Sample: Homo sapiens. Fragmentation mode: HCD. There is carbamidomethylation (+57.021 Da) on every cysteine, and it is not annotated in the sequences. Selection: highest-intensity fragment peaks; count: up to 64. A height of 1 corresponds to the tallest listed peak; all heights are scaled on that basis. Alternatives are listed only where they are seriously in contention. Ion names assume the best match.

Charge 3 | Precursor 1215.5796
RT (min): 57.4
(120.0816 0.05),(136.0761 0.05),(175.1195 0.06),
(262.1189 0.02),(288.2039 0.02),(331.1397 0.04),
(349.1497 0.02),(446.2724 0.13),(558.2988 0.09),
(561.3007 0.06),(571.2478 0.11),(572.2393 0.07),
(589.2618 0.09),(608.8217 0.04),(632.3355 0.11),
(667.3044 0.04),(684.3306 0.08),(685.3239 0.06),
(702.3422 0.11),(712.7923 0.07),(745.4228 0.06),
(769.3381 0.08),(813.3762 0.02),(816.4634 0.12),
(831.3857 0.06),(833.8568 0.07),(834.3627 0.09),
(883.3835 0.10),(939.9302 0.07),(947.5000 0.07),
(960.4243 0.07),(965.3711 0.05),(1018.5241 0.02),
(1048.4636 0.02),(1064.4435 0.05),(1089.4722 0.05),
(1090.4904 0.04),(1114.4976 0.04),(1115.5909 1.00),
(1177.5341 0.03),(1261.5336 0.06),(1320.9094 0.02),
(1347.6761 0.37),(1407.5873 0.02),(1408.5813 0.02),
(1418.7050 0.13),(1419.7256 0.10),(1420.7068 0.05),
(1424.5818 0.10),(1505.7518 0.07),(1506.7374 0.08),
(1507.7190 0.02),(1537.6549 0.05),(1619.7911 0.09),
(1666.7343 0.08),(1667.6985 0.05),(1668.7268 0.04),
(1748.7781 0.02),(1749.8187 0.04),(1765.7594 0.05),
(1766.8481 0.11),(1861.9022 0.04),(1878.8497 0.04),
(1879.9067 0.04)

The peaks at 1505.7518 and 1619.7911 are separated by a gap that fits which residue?
A gap of 114.0393 fits asparagine (N), residue mass 114.0429.

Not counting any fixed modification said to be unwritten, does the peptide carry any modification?
The answer is no.

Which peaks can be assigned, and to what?
- y1 +R, 175.1195
- y2 +I, 288.2039
- y4 +SA, 446.2724
- y5 +D, 561.3007
- y6 +A, 632.3355
- y7 +L, 745.4228
- y8 +A, 816.4634
- y9 +M, 947.5000
- y11 +PA, 1115.5909
- y11++, 558.2988
- y12++ +T, 608.8217
- y13 +M, 1347.6761
- y14 +A, 1418.7050
- y15 +S, 1505.7518
- y16 +N, 1619.7911
- y17 +F, 1766.8481
- b7, 589.2618
- b8 +I, 702.3422
- b9 +E, 831.3857
- b10 +E, 960.4243
- b11 +E, 1089.4722
- b13 +GD, 1261.5336
- b14 +Y, 1424.5818
- b15 +I, 1537.6549
- b18 +EVI, 1878.8497
- y17-NH3, 1749.8187
- b7-H2O, 571.2478
- b8-H2O, 684.3306
- b8-NH3, 685.3239
- b9-H2O, 813.3762
- int FN, 262.1189
- int FNS-H2O, 331.1397
- int FNS, 349.1497
- Imm-F, 120.0816
- Imm-Y, 136.0761

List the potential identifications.
SATGSNAIEEEGDYIEVIFNSAMTPAMALADSAIR
ID confidence: high

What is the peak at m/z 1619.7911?
The signal at m/z 1619.7911 corresponds to y16, namely the last 16 residues (NSAMTPAMALADSAIR), charge 1+.

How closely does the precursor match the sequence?
Calculated m/z 1215.5747 implies an error of +4.1 ppm.

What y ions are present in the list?
y1, y2, y4, y5, y6, y7, y8, y9, y11, y12, y13, y14, y15, y16 and y17.

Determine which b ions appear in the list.
b7, b8, b9, b10, b11, b13, b14, b15 and b18.